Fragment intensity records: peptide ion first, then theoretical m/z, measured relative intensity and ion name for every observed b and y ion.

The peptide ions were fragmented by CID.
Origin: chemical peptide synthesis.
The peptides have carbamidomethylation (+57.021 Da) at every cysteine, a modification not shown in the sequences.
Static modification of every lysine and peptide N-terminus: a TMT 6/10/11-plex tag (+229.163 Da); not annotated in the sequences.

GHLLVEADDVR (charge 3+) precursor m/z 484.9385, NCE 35
175.119 : 4 = y1; 212.629 : 1 = b2²⁺; 269.171 : 30 = b3²⁺; 274.187 : 80 = y2; 325.713 : 73 = b4²⁺; 375.247 : 49 = b5²⁺; 389.214 : 4 = y3; 402.198 : 11 = y7²⁺; 424.251 : 28 = b2; 439.768 : 57 = b6²⁺
458.740 : 3 = y8²⁺; 475.287 : 17 = b7²⁺; 504.241 : 13 = y4; 515.282 : 3 = y9²⁺; 532.801 : 11 = b8²⁺; 537.335 : 36 = b3; 575.278 : 33 = y5; 590.314 : 100 = b9²⁺; 639.848 : 2 = b10²⁺; 650.419 : 24 = b4
704.321 : 52 = y6; 749.487 : 10 = b5; 803.389 : 47 = y7; 916.473 : 3 = y8

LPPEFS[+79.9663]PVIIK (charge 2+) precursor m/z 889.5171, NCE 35
343.254 : 52 = b1; 376.276 : 36 = y1; 399.786 : 5 = y5²⁺; 440.307 : 6 = b2; 489.360 : 23 = y2; 537.360 : 1 = b3; 556.820 : 3 = y7²⁺; 602.444 : 14 = y3; 621.341 : 6 = y8²⁺; 666.402 : 17 = b4
669.867 : 99 = y9²⁺; 701.512 : 76 = y4; 718.394 : 68 = y10²⁺; 798.565 : 100 = y5; 813.471 : 25 = b5; 965.563 : 4 = y6; 1077.522 : 5 = b7; 1112.632 : 8 = y7; 1176.590 : 6 = b8; 1241.674 : 2 = y8
1289.674 : 8 = b9; 1338.727 : 22 = y9; 1402.758 : 11 = b10; 1435.780 : 34 = y10

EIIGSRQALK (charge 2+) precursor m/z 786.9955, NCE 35
359.213 : 31 = b1; 376.276 : 40 = y1; 443.271 : 4 = b6²⁺; 472.297 : 28 = b2; 489.360 : 12 = y2; 494.809 : 4 = y7²⁺; 507.301 : 2 = b7²⁺; 542.819 : 15 = b8²⁺; 551.351 : 10 = y8²⁺; 560.397 : 17 = y3
585.381 : 26 = b3; 599.361 : 17 = b9²⁺; 607.893 : 100 = y9²⁺; 642.402 : 9 = b4; 688.456 : 18 = y4; 729.434 : 5 = b5; 844.557 : 7 = y5; 885.536 : 15 = b6; 931.589 : 8 = y6; 988.610 : 29 = y7
1013.594 : 11 = b7; 1084.631 : 19 = b8; 1101.694 : 21 = y8; 1197.715 : 28 = b9; 1214.778 : 21 = y9

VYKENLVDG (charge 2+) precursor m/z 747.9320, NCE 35
329.239 : 3 = b1; 489.805 : 6 = b4²⁺; 492.302 : 1 = b2; 546.826 : 17 = b5²⁺; 583.816 : 4 = y8²⁺; 603.368 : 37 = b6²⁺; 652.903 : 31 = b7²⁺; 710.416 : 100 = b8²⁺; 1003.562 : 2 = y7; 1092.645 : 1 = b5
1166.625 : 5 = y8

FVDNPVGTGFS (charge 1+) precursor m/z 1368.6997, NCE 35
476.307 : 9 = b2; 591.334 : 100 = b3; 664.330 : 6 = y7; 705.377 : 65 = b4; 778.373 : 5 = y8; 802.430 : 24 = b5; 901.498 : 62 = b6; 958.520 : 32 = b7; 1059.567 : 48 = b8; 1116.589 : 27 = b9
1263.657 : 79 = b10

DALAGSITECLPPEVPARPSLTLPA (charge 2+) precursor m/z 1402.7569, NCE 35
416.234 : 3 = b2; 529.318 : 10 = b3; 600.355 : 10 = b4; 601.356 : 2 = y6; 657.377 : 5 = b5; 744.409 : 12 = b6; 854.509 : 2 = y8; 857.493 : 10 = b7; 958.541 : 9 = b8; 1022.599 : 40 = y10
1054.056 : 2 = b18²⁺; 1087.583 : 16 = b9; 1121.668 : 20 = y11; 1146.099 : 3 = b20²⁺; 1202.641 : 6 = b21²⁺; 1230.662 : 10 = y24²⁺; 1247.614 : 31 = b10; 1250.710 : 5 = y12; 1253.165 : 26 = b22²⁺; 1309.707 : 55 = b23²⁺
1347.763 : 13 = y13; 1358.233 : 3 = b24²⁺; 1360.698 : 60 = b11; 1444.816 : 100 = y14; 1457.751 : 4 = b12; 1557.900 : 9 = y15; 1683.846 : 7 = b14; 1717.931 : 12 = y16; 1782.915 : 14 = b15; 1846.973 : 6 = y17
1948.021 : 12 = y18

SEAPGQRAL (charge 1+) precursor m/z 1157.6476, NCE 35
446.245 : 10 = b2; 487.299 : 2 = y4; 517.282 : 19 = b3; 544.320 : 2 = y5; 641.373 : 16 = y6; 671.356 : 3 = b5; 712.410 : 100 = y7; 799.415 : 10 = b6; 841.453 : 4 = y8; 955.516 : 31 = b7
1026.553 : 15 = b8

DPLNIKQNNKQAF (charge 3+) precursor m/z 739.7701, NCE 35
345.197 : 52 = b1; 442.250 : 1 = b2; 555.334 : 4 = b3; 570.363 : 8 = b6²⁺; 634.392 : 5 = b7²⁺; 669.377 : 13 = b4; 691.414 : 14 = b8²⁺; 718.425 : 5 = y8²⁺; 722.440 : 4 = y4; 748.435 : 4 = b9²⁺
774.967 : 6 = y9²⁺; 782.461 : 6 = b5; 831.988 : 7 = y10²⁺; 836.483 : 8 = y5; 888.530 : 3 = y11²⁺; 927.064 : 3 = b10²⁺; 937.057 : 100 = y12²⁺; 950.526 : 13 = y6; 1078.584 : 10 = y7; 1139.719 : 2 = b6
1435.842 : 2 = y8

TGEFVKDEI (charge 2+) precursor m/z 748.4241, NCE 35
331.218 : 2 = b1; 388.239 : 1 = b2; 517.282 : 9 = b3; 560.842 : 11 = b6²⁺; 618.355 : 100 = b7²⁺; 664.350 : 5 = b4; 682.877 : 35 = b8²⁺; 733.429 : 6 = y4; 763.419 : 4 = b5; 832.498 : 4 = y5
979.566 : 9 = y6; 1108.609 : 1 = y7; 1165.630 : 7 = y8

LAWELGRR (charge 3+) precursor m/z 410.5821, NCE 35
175.119 : 18 = y1; 251.166 : 100 = y4²⁺; 315.688 : 4 = y5²⁺; 331.220 : 3 = y2; 343.254 : 11 = b1; 388.242 : 21 = y3; 414.291 : 16 = b2; 444.246 : 6 = y7²⁺; 501.326 : 19 = y4; 528.314 : 41 = b7²⁺
600.371 : 28 = b3; 630.368 : 2 = y5; 729.413 : 49 = b4; 842.497 : 2 = b5; 899.519 : 1 = b6

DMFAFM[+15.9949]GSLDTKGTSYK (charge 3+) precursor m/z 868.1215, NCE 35
345.197 : 9 = b1; 376.276 : 9 = y1; 476.238 : 6 = b2; 539.339 : 4 = y2; 571.353 : 7 = y6²⁺; 621.877 : 100 = y7²⁺; 623.306 : 20 = b3; 626.371 : 6 = y3; 679.390 : 8 = y8²⁺; 694.343 : 10 = b4
727.419 : 4 = y4; 735.932 : 6 = y9²⁺; 779.448 : 6 = y10²⁺; 784.440 : 12 = y5; 807.959 : 9 = y11²⁺; 841.412 : 15 = b5; 881.477 : 2 = y12²⁺; 909.962 : 7 = b12²⁺; 938.473 : 3 = b13²⁺; 955.011 : 9 = y13²⁺
988.447 : 4 = b6; 988.997 : 3 = b14²⁺; 990.529 : 9 = y14²⁺; 1032.513 : 11 = b15²⁺; 1045.468 : 1 = b7; 1064.063 : 4 = y15²⁺; 1114.044 : 5 = b16²⁺; 1129.584 : 8 = y16²⁺; 1132.500 : 2 = b8; 1141.698 : 1 = y6
1242.746 : 3 = y7; 1245.585 : 1 = b9; 1357.773 : 2 = y8; 1360.611 : 12 = b10